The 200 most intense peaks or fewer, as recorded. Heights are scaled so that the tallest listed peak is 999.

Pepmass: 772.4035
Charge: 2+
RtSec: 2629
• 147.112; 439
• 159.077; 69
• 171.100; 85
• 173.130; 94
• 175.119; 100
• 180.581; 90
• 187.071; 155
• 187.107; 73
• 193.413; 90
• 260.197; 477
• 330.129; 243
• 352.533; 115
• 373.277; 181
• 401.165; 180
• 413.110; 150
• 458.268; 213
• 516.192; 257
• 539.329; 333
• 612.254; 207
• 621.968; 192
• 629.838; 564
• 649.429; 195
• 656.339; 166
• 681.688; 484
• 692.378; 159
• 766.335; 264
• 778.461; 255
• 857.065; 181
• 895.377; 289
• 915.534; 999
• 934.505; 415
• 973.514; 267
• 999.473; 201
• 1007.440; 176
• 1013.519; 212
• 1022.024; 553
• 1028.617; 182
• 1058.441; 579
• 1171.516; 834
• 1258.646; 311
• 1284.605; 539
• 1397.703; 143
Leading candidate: ADVDDIHEYLLLK
How sure: high, 99%
Chemical formula: C70H110N16O23 | Precursor error: -0.3 ppm | Intensity explained: 63% | Observed mass: 1542.792 Da | Stretches of unproven order: A1-D2
Peak identities: y1 = 147.112, a2 = 159.077, b2 = 187.071, y2 = 260.197, internal DVD = 330.129, y3 = 373.277, b4 = 401.165, y7++ = 458.268, b5 = 516.192, y10++ = 629.838, y5 = 649.429, b7 = 766.335, y6 = 778.461, b8 = 895.377, y7 = 915.534, y8 = 1028.617, b9 = 1058.441, b10 = 1171.516, y10 = 1258.646, b11 = 1284.605, b12 = 1397.703

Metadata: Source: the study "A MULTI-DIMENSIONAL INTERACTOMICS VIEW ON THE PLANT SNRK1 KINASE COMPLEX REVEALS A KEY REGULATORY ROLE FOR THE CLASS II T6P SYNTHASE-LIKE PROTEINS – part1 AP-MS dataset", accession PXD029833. Sampled organism(s): Arabidopsis thaliana. Enzyme: trypsin.